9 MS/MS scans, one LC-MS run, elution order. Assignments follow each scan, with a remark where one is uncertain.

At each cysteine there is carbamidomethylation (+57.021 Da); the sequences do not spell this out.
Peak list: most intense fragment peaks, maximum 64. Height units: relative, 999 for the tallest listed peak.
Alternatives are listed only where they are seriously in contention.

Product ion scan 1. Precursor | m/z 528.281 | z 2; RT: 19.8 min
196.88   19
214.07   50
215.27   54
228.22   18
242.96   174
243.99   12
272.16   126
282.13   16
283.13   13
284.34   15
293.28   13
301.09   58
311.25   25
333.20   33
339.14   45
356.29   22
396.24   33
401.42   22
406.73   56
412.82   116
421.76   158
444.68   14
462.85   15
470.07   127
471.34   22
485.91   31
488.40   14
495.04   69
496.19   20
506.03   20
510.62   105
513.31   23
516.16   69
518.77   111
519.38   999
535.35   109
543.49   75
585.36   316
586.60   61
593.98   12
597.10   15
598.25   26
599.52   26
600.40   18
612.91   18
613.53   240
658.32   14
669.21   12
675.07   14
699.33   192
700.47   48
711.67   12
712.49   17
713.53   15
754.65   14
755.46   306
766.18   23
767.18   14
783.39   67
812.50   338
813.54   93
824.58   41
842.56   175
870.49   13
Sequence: IEINPSEPR isolated at M+1 (99%)
Ions assigned:
272.16	y2+
585.36	y5+
699.33	y6+
812.50	y7+
406.73	y7++
242.96	b2+
356.29	b3+
470.07	b4+
783.39	b7+
215.27	a2+
518.77	precursor-H2O++
700.47	y6+ iso1
813.54	y7+ iso1

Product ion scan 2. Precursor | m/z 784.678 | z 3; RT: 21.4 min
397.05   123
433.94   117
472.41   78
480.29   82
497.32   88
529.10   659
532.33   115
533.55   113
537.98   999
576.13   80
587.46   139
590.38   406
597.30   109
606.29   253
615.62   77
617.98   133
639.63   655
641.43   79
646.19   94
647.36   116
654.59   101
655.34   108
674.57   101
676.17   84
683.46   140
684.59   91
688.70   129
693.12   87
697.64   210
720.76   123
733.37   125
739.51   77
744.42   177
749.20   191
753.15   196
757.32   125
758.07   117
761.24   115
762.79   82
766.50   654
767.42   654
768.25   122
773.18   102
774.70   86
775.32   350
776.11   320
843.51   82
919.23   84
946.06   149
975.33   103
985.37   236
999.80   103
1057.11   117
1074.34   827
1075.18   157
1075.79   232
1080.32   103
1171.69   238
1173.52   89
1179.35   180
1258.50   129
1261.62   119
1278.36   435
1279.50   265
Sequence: ICCGDPM[+15.9949]TEVVPNTTDAAQEK (90%)
Ions assigned:
1074.34	y10+
537.98	y10++
1173.52	y11+
587.46	y11++
433.94	b3+
606.29	b5+
1080.32	b9+
1179.35	b10+
590.38	b10++
1278.36	b11+
639.63	b11++
1075.18	y10+ iso1
1279.50	b11+ iso1

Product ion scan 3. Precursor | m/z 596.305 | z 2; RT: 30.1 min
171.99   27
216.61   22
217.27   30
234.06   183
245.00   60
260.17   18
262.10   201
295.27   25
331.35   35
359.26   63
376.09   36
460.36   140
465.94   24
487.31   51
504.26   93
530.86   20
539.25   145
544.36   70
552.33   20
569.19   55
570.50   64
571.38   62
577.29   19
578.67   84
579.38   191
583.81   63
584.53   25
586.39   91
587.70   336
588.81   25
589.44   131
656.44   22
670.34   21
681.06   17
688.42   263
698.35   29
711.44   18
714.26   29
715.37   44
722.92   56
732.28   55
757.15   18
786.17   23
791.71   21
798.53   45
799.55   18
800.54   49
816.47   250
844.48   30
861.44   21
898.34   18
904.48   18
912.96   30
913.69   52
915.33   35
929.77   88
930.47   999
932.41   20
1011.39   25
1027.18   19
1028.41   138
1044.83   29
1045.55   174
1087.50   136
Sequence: NFNQVEEALK (99%)
Ions assigned:
260.17	y2+
331.35	y3+
460.36	y4+
589.44	y5+
295.27	y5++
688.42	y6+
816.47	y7+
930.47	y8+
465.94	y8++
539.25	y9++
262.10	b2+
376.09	b3+
504.26	b4+
732.28	b6+
861.44	b7+
932.41	b8+
1045.55	b9+
670.34	y6-H2O+
798.53	y7-H2O+
359.26	b3-NH3+
487.31	b4-NH3+
586.39	b5-NH3+
714.26	b6-H2O+
715.37	b6-NH3+
844.48	b7-NH3+
915.33	b8-NH3+
1028.41	b9-NH3+
234.06	a2+
587.70	precursor-H2O++

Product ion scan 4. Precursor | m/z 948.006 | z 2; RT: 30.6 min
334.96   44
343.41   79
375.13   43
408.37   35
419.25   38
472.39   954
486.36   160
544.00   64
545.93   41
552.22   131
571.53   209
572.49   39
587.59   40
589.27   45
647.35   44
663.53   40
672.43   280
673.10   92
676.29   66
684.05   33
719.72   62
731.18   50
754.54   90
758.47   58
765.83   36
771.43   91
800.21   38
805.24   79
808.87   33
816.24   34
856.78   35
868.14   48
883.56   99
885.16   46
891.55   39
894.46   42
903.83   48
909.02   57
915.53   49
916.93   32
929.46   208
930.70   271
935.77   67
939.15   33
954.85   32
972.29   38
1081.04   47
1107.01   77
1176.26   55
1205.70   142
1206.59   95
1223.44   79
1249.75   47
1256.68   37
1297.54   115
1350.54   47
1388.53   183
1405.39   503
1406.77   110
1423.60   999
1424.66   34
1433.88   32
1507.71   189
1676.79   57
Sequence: GTQTPINQIGNVTVPEAR (99%)
Ions assigned:
375.13	y3+
472.39	y4+
571.53	y5+
672.43	y6+
771.43	y7+
1297.54	y12+
1507.71	y14+
754.54	y14++
1223.44	b12+
1423.60	b14+
1205.70	b12-H2O+
1406.77	b14-NH3+
939.15	precursor-H2O++
572.49	y5+ iso1
1424.66	b14+ iso1

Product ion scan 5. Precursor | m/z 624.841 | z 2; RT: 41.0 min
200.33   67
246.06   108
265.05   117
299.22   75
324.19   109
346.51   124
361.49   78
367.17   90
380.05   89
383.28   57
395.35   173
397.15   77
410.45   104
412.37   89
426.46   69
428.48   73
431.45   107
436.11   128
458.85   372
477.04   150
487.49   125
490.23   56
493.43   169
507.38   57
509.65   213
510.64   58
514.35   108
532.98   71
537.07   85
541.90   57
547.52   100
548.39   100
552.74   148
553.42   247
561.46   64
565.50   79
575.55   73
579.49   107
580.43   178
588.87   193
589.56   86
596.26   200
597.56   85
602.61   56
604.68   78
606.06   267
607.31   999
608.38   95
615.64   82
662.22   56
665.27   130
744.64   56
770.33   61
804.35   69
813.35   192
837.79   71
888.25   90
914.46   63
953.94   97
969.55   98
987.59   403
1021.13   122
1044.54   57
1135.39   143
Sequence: INLAPHEIVGW (98%)
Ions assigned:
1135.39	y10+
412.37	b4+
888.25	b8+
987.59	b9+
1044.54	b10+
324.19	b3-NH3+
395.35	b4-NH3+
969.55	b9-H2O+
615.64	precursor-H2O++

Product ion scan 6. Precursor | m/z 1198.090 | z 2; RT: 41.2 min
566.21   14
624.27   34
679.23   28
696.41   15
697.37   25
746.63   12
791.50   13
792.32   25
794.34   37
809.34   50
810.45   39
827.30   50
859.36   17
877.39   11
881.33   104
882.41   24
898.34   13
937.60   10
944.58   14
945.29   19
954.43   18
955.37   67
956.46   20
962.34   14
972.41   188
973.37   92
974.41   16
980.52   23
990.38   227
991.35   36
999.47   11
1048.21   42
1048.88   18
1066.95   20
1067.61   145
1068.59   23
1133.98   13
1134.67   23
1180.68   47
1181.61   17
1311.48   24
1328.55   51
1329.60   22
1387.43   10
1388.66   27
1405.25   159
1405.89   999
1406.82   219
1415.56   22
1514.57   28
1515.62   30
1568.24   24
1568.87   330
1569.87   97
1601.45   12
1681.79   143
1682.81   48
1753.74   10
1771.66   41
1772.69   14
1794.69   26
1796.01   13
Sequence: AGGN[+0.9840]GNEILYPQISVSGLGNYDR (75%) or AGGNGN[+0.9840]EILYPQISVSGLGNYDR (15%)
Too few site-determining ions to place the modification firmly.
Ions assigned for the first candidate:
624.27	y5+
794.34	y7+
881.33	y8+
980.52	y9+
1067.61	y10+
1180.68	y11+
1405.89	y13+
1568.87	y14+
1681.79	y15+
1794.69	y16+
1048.21	y19++
827.30	b9+
990.38	b10+
1328.55	b13+
1415.56	b14+
1514.57	b15+
1771.66	b18+
1388.66	y13-NH3+
697.37	b8-NH3+
809.34	b9-H2O+
972.41	b10-H2O+
1311.48	b13-NH3+
882.41	y8+ iso1
991.35	b10+ iso1
1068.59	y10+ iso1
1181.61	y11+ iso1
1329.60	b13+ iso1
1406.82	y13+ iso1
1515.62	b15+ iso1
1569.87	y14+ iso1
1682.81	y15+ iso1
1772.69	b18+ iso1

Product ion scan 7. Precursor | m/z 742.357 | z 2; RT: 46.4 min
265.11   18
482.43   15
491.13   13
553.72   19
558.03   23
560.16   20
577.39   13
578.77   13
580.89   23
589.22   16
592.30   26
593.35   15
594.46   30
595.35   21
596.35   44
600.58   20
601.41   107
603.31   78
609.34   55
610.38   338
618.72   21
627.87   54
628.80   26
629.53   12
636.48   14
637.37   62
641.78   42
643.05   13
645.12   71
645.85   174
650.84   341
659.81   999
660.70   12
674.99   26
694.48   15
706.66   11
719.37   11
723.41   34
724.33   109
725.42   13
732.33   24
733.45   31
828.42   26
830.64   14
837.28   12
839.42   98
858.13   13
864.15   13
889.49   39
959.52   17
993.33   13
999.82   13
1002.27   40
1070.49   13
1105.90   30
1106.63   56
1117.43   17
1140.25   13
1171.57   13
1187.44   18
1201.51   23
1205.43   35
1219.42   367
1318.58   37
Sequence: TM[+15.9949]LETTHEFLVF (98%)
Ions assigned:
592.30	b5+
1106.63	b9+
1219.42	b10+
610.38	b10++
1318.58	b11+
659.81	b11++
637.37	y5-NH3+
609.34	y10-H2O++
1201.51	b10-H2O+
601.41	b10-H2O++
650.84	b11-H2O++
733.45	precursor-H2O++

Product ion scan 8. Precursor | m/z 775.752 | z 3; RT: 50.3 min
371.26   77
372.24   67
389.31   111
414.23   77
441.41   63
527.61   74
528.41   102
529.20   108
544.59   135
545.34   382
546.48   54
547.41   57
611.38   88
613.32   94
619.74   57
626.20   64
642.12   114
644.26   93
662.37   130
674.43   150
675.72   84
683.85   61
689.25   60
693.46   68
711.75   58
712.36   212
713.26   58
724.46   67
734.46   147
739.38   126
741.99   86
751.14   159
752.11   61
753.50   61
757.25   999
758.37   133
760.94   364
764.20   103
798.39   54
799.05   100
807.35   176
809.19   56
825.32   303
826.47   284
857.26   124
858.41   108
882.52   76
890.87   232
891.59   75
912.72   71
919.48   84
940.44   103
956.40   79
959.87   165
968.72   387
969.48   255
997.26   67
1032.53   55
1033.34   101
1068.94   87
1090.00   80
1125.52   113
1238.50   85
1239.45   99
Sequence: IEQLEVLDGQIQTALEGVQNK (99%)
Ions assigned:
389.31	y3+
545.34	y5+
674.43	y6+
544.59	y10++
693.46	y13++
751.14	y14++
857.26	y16++
613.32	b5+
712.36	b6+
825.32	b7+
940.44	b8+
1125.52	b10+
1238.50	b11+
683.85	b12++
734.46	b13++
890.87	b16++
919.48	b17++
968.72	b18++
1090.00	b20++
741.99	y14-H2O++
798.39	y15-H2O++
760.94	b14-H2O++
807.35	y15++ or b7-H2O+
1033.34	b19++ or y19-H2O++
546.48	y5+ iso1
713.26	b6+ iso1

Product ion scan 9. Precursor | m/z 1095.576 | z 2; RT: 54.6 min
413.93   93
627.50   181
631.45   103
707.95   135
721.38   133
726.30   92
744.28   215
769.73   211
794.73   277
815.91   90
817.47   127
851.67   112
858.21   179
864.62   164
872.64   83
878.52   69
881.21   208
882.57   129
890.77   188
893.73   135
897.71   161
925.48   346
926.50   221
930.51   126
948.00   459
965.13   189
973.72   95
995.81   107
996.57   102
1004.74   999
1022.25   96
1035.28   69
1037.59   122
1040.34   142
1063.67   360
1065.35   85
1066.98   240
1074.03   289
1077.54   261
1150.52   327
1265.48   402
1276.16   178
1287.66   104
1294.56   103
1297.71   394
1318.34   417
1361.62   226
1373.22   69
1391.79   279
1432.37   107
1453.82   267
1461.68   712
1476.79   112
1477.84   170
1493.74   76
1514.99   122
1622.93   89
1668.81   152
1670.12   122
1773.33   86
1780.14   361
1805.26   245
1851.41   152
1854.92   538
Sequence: LLLLDEPVSGLDPVM[+15.9949]TADLY (85%)
Ions assigned:
925.48	y8+
1040.34	y9+
1297.71	y12+
1493.74	y14+
1622.93	y15+
893.73	b8+
1037.59	b10+
1150.52	b11+
1265.48	b12+
1461.68	b14+
926.50	y8+ iso1

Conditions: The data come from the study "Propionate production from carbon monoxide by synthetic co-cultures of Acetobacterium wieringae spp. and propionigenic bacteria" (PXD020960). The study covers Acetobacterium wieringae and Anaerotignum neopropionicum DSM 3847. The sample: strain: Acetobacterium wieringae strain JM + Anaerotignum neopropionicum DSM 3847; material: cell pellet; treatment: carbon monoxide with 20 mM acetate; medium: basal medium with 1 mM formate, 0.1 g/L yeast extract, 20 mM acetate, CO/N2/CO2 (50:30:20) headspace; time: day 15; extract: SDS lysate, in-gel trypsin digest; fraction: gel slice 3. Proteins were subjected to digestion with trypsin. Acquisition: CID on LTQ Orbitrap. Fragment masses are of low resolution, good to about 0.5 m/z.